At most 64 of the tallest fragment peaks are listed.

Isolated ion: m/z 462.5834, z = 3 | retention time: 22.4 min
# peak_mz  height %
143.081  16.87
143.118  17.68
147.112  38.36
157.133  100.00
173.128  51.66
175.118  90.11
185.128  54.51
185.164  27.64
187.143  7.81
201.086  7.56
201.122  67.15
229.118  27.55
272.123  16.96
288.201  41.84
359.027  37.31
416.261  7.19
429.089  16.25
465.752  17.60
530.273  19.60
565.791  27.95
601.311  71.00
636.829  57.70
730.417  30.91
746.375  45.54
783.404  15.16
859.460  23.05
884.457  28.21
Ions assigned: {"143.081": "int AA", "157.133": "a2", "175.118": "y1", "185.128": "b2", "201.086": "int AQ[+0.9840]", "272.123": "int AAQ[+0.9840]", "416.261": "y4", "465.752": "y9(2+)", "530.273": "y10(2+)", "565.791": "y11(2+)", "601.311": "y12(2+)", "636.829": "y13(2+)", "730.417": "y7", "859.460": "y8"}
Proposed sequence: LAAAQ[+0.9840]AEGEKLAGR
Confidence in the match: 99%
Competing matches: none
Elemental formula: C58H100N18O21
Theoretical neutral mass: 1384.7310 Da
Precursor error: -1.9 ppm
Matched intensity: 56%
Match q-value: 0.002
Residues the ladder does not order: G8-K10, L11-G13

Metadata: Proteins were digested with trypsin. For these measurements the instrument was Q Exactive HF.